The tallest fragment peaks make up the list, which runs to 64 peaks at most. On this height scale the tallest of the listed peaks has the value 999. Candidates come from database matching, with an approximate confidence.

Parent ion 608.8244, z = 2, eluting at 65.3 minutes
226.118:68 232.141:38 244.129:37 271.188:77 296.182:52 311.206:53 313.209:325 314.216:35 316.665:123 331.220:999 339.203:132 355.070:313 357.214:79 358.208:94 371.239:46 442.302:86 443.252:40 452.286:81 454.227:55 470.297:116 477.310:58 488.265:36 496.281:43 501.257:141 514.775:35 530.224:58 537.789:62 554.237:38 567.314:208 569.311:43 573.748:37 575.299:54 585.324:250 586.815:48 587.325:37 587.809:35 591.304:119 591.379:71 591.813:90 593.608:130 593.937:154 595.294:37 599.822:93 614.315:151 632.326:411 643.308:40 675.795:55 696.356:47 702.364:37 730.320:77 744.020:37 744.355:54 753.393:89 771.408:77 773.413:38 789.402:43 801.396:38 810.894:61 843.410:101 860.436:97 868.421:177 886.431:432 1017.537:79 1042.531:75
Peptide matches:
1. AATILDWDRR	confident, 99%
Modifications: none; Molecular formula: C53H85N17O16; Calculated mass: 1215.6360 Da; Share of listed intensity explained: 62%; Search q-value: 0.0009; Neutral mass: 1215.634 Da
Fragment annotation: {"331.220": "y2", "886.431": "b8", "632.326": "y4", "313.209": "y2-H2O", "585.324": "b6", "567.314": "b6-H2O", "868.421": "b8-H2O", "614.315": "y4-H2O", "339.203": "b4-H2O", "470.297": "b5", "843.410": "y6-NH3", "860.436": "y6", "599.822": "p-H2O 2+", "753.393": "b7-H2O", "442.302": "a5", "452.286": "b5-H2O", "357.214": "b4", "730.320": "y5-NH3", "771.408": "b7", "1042.531": "b9", "226.118": "b3-H2O", "537.789": "y8 2+", "530.224": "internal LDWD", "443.252": "internal TILD", "244.129": "b3"}

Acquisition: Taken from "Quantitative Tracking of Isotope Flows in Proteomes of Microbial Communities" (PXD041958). Conditions of this sample: organism: acid mine drainage microbial community; material: biofilm; time: time point 0; setting: laboratory bioreactor, 40 °C, aerobic. The digestion used trypsin. The fragmentation method was CID, and the measurements were made on LTQ Orbitrap Velos.